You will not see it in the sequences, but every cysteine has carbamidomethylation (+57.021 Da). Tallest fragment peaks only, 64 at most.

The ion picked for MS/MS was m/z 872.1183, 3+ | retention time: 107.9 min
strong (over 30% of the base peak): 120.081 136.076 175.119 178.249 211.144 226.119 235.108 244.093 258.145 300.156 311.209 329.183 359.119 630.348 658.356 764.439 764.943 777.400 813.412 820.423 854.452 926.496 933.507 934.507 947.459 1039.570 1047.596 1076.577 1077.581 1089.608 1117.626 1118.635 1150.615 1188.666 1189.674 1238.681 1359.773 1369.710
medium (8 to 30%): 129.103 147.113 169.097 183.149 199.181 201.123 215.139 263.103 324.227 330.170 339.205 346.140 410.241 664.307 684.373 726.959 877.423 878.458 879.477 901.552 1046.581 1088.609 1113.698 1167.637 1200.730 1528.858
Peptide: DFTENILLGEIMAQLIEAHTDLK
Probability correct: 90%
Modified residues: none; Chemical formula: C116H188N28O38S; Monoisotopic mass: 2613.3360 Da; Precursor error: -1.1 ppm; Cleavages seen: 9 of 22; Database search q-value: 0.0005; Organism: Moorella thermoacetica
Peak labels: immonium F at 120.081 | y1-H2O at 129.103 | y1 at 147.113 | a2 at 235.108 | b2 at 263.103 | b3-H2O at 346.140 | y6 at 684.373 | y7 at 813.412 | y8 at 926.496 | y9 at 1039.570 | y10-NH3 at 1150.615 | y10 at 1167.637 | y11 at 1238.681 | y12 at 1369.710

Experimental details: Biological source: Moorella thermoacetica ATCC 39073. Sample details: strain: ATCC 39073. Digestion of the proteins employed trypsin. Fragmentation was carried out by HCD, with Orbitrap Fusion Lumos as the instrument.